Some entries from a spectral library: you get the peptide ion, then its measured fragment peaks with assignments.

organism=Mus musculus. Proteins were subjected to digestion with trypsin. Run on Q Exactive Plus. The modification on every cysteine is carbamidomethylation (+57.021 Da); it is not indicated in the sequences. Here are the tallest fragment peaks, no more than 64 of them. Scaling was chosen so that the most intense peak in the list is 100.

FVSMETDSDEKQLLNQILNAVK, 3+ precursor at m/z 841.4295
173.129 3
175.118 7
183.113 2
183.149 4
185.129 3
187.144 3
191.085 4 internal SM-CO
199.180 3 internal LL-CO
201.123 3
211.143 2
213.086 3
217.082 3 internal TD
219.079 8 internal SM
219.149 100 a2
226.118 2
227.174 4 internal LL
228.134 3 internal LN
242.149 4 internal QL
243.108 3 internal NQ
243.132 3
244.092 3
246.181 9 y2
247.144 32 b2
261.120 3
261.159 13
270.181 5
316.165 15 b3-H2O
317.218 8 y3
334.140 3
334.175 17 b3
356.190 2 internal LNQ
431.261 12 y4
447.193 3 internal VSME
544.346 17 y5
657.424 4 y6
728.304 4
785.485 9 y7
871.441 3
877.292 3
899.534 22 y8
900.523 9
965.015 4 y17^2+
1012.622 15 y9
1041.471 4
1095.570 4
1125.697 10 y10
1126.718 4
1138.568 9 y20^2+
1151.452 4
1253.751 10 y11
1377.617 3
1378.646 3
1382.883 3
1510.918 3
1619.726 3
Confidence: near certain

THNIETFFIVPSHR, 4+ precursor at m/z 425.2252
120.081 95 imm. F
124.112 11
129.102 21
130.086 7
136.076 14
141.066 10
143.118 11
147.113 11
158.096 23
159.076 5
169.133 6
175.119 32 y1
183.149 12
185.165 9
187.143 14
197.129 14
201.123 6
204.134 7
211.144 6
213.160 5
215.139 11
221.128 12
229.133 7
233.165 24
235.108 6
239.113 21 b2
246.181 7
248.635 5 y4^2+
255.145 5
261.160 13
267.150 6
271.180 100
288.203 5
295.147 9 y2-NH3
299.175 15
299.687 7
333.186 9
338.208 5
353.156 19 b3
368.166 8
388.230 16
399.208 8 y3
438.241 6
442.303 23
449.134 5
466.242 12 b4
479.198 20
482.285 9
496.262 67 y4
501.315 14
513.340 11
516.294 36
550.240 98
562.214 10
575.293 5
595.339 21
596.332 8
598.367 40
626.254 6
657.373 8
697.315 6
708.416 10 y6
735.326 6
855.480 6 y7
Confidence: near certain

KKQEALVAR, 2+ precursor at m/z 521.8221
84.045 2 imm. E-H2O
84.082 100 imm. K-NH3
86.097 3 imm. L/I
101.071 2 imm. Q
101.108 11 a1
102.056 2 imm. E
102.092 2
110.072 1
112.087 2 imm. R-NH3
129.103 72
130.087 3
136.076 2
147.113 4
157.097 1
158.093 1 y1-NH3
175.119 15 y1
185.093 2
195.113 2
201.124 5
222.126 3
222.160 6
229.119 2
229.130 2 y2-NH3
239.150 2
239.187 3 b2-H2O
240.135 4
240.171 7 b2-NH3
246.157 5 y2
257.198 15 b2
258.109 2 internal QE
258.146 2
285.156 3
328.199 2 y3-NH3
345.225 5 y3
367.246 5 b3-H2O
368.229 2 b3-NH3
384.723 3 y7-H2O^2+
385.259 4 b3
408.204 7
416.225 2
442.230 1 internal QEAL
449.264 4 y8-NH3^2+
457.776 17 y8^2+
458.311 3 y4
480.232 3
496.286 2 b4-H2O
512.819 2 p-H2O^2+
513.312 10 p-NH3^2+
514.305 1 b4
529.347 20 y5
617.327 2
631.318 3
658.389 33 y6
718.348 4
768.438 4 y7-H2O
769.422 10 y7-NH3
785.416 2
786.448 88 y7
815.401 9
868.522 2 b8
897.510 1 y8-NH3
914.543 28 y8
924.525 2
925.516 2
Confidence: near certain